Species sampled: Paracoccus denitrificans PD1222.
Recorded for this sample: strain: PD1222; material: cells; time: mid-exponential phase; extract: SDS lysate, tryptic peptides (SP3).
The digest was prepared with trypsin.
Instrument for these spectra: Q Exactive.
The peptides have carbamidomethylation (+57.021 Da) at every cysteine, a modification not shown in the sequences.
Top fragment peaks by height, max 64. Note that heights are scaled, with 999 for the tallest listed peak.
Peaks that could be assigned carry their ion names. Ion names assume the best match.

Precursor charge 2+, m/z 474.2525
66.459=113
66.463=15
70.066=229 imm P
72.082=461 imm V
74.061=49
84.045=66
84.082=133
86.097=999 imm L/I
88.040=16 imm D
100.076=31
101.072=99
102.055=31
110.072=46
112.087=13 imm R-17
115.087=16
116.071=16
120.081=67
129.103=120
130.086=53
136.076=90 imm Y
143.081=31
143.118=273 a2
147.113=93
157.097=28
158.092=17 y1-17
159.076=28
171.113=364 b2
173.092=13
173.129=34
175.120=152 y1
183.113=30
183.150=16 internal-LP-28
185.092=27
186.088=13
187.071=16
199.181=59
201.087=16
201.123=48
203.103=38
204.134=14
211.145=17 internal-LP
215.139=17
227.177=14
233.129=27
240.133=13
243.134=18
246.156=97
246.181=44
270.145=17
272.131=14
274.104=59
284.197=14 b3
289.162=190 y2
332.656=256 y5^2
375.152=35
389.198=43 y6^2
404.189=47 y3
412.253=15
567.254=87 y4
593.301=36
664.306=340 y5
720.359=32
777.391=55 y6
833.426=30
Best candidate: AVLPYDNR
Certainty: 0.99
Monoisotopic mass: 946.4872 Da | Precursor mass error: +3.4 ppm | Intensity explained: 67% | Protein match: Glucose-6-phosphate isomerase (pgi, A1B3E8) | Observed mass: 946.490 Da | Residues the ladder does not order: A1-V2